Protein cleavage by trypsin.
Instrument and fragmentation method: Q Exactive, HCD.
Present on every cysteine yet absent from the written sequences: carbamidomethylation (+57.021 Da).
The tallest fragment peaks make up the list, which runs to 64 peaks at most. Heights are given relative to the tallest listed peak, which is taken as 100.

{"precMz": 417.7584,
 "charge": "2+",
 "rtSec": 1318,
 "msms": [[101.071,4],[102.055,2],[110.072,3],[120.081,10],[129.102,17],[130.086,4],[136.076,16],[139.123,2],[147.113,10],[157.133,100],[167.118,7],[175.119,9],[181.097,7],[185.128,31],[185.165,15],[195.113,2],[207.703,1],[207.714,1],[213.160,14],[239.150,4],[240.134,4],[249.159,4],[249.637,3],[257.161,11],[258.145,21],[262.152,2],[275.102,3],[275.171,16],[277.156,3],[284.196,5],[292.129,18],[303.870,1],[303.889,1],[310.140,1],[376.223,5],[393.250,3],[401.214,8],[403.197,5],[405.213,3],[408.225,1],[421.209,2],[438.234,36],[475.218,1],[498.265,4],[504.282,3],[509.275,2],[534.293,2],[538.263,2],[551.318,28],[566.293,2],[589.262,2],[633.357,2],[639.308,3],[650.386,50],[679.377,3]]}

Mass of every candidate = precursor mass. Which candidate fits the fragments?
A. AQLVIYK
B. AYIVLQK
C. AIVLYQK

The answer is C. The b and y ions that match come to 1 for A, 2 for B and 7 for C.

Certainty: confident, 99%
Fragment matches:
- 101.07: immonium Q
- 129.10: y(1)-H2O
- 130.09: y(1)-NH3
- 136.08: immonium Y
- 147.11: y(1)
- 157.13: a(2)
- 167.12: b(2)-H2O
- 185.13: b(2)
- 185.17: internal-IV-CO
- 213.16: internal-IV
- 249.16: internal-LY-CO
- 257.16: y(2)-H2O
- 258.15: y(2)-NH3
- 275.17: y(2)
- 277.16: internal-LY
- 284.20: b(3)
- 292.13: internal-YQ
- 376.22: internal-VLY
- 405.21: internal-LYQ
- 421.21: y(3)-NH3
- 438.23: y(3)
- 504.28: internal-VLYQ
- 534.29: y(4)-NH3
- 551.32: y(4)
- 633.36: y(5)-NH3
- 650.39: y(5)